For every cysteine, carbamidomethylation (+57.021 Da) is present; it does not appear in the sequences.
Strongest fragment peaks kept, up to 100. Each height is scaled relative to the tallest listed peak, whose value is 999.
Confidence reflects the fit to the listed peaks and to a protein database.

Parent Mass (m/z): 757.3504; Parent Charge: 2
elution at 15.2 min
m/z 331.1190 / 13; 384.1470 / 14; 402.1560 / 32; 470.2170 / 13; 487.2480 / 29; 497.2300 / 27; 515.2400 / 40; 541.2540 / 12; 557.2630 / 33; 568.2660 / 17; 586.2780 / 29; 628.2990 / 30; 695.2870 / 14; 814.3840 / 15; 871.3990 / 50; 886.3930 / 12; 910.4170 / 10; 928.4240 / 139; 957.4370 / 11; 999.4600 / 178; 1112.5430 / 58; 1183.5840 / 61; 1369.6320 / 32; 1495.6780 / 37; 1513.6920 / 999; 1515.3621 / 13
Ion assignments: y5 = 557.2630; y6 = 628.2990; y7 = 814.3840; y8 = 871.3990; y9 = 928.4240; y10 = 999.4600; y11 = 1112.5430; y12 = 1183.5840; y14 = 1369.6320; b4 = 331.1190; b5 = 402.1560; b6 = 515.2400; b7 = 586.2780; b10 = 886.3930; b11 = 957.4370; y9-H2O = 910.4170; b5-H2O = 384.1470; b6-H2O = 497.2300; b7-H2O = 568.2660; a6 = 487.2480; p = 1513.6920
ID: SGGEALAGGWAHDASK - 99%
Modified residues: none
Calculated mass: 1512.6957 Da
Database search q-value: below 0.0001
From protein: NADH dehydrogenase [ubiquinone] flavoprotein 1, mitochondrial (PDIGIT_LOCUS3753, A0A9W4XJF3)
Protein positions: 480-495

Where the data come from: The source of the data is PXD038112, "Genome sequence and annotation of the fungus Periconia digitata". Species sampled: Periconia digitata. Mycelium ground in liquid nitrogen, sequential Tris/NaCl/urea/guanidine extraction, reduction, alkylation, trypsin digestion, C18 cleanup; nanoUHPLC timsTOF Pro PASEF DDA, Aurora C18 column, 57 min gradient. Protease: trypsin. Instrument: timsTOF Pro.